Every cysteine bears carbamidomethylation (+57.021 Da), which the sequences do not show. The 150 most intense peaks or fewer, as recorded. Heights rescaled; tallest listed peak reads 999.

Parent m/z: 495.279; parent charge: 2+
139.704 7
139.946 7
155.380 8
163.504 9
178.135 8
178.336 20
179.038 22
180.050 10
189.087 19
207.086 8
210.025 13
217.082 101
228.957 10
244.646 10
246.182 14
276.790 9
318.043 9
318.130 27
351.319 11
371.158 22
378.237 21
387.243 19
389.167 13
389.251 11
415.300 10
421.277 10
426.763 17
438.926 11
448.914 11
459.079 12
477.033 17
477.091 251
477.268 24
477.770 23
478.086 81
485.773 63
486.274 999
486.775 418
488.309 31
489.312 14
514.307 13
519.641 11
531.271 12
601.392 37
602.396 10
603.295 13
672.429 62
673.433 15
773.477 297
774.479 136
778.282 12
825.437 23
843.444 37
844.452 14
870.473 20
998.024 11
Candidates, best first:
1) SETALELVK (prob. 99%)
Modifications: none; Chemical formula: C43H76N10O16; Explained intensity: 75%; Source protein: HPr kinase/phosphorylase (hprK, P60700); Location: 158-166; Taxon: Staphylococcus aureus
Peaks accounted for: y2 (246.18) | y4 (488.31) | y5 (601.39) | y6 (672.43) | y7 (773.48) | y7^2 (387.24) | b2 (217.08) | b3 (318.13) | b4 (389.17) | b8 (843.44) | y7-H2O^2 (378.24) | b4-H2O (371.16) | b8-H2O (825.44) | a2 (189.09) | parent-H2O^2 (486.27) | parent-H2O^2 13C (486.78) | y4 13C (489.31) | y5 13C (602.40) | y6 13C (673.43) | y7 13C (774.48) | b8 13C (844.45)

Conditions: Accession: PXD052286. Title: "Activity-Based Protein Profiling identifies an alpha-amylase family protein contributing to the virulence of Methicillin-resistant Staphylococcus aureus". The sample derives from Staphylococcus aureus. Experimental condition: strain: USA300 JE2; material: cells; medium: tryptic soy agar with 100 mM MgCl2; time: 24 h growth; extract: streptavidin enrichment of probe-labelled proteins. Digest: trypsin. Mass spectrometer LTQ Orbitrap, fragmentation CID.